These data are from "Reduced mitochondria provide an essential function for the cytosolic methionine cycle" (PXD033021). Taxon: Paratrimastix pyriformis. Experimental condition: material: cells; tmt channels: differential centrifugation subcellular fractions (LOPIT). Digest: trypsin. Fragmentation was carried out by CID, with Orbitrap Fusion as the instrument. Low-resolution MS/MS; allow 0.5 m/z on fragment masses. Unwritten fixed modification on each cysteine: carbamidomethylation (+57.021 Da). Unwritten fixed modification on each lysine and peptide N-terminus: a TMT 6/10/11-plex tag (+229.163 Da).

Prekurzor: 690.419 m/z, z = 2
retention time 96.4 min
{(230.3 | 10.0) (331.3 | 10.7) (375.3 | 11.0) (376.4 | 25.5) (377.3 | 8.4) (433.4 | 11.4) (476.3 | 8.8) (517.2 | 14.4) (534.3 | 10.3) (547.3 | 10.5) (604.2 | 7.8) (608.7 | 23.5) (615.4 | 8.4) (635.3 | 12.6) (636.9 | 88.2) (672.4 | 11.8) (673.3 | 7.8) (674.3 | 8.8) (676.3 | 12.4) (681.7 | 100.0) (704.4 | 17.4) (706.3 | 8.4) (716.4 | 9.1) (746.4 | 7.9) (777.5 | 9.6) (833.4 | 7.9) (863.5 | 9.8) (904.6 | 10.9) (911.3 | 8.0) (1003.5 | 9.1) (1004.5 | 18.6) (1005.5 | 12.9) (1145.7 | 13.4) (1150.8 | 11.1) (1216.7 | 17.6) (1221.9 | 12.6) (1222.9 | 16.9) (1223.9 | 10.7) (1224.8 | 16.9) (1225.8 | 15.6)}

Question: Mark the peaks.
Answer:
- 376.4: y1
- 433.4: y2
- 534.3: y3
- 704.4: y5
- 833.4: y6
- 904.6: y7
- 1003.5: y8
- 476.3: b2
- 547.3: b3
- 676.3: b4
- 1004.5: b8
- 681.7: parent-H2O++
- 1005.5: b8 isotope

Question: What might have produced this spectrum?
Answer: FVAEGLTGK
Posterior probability: 99%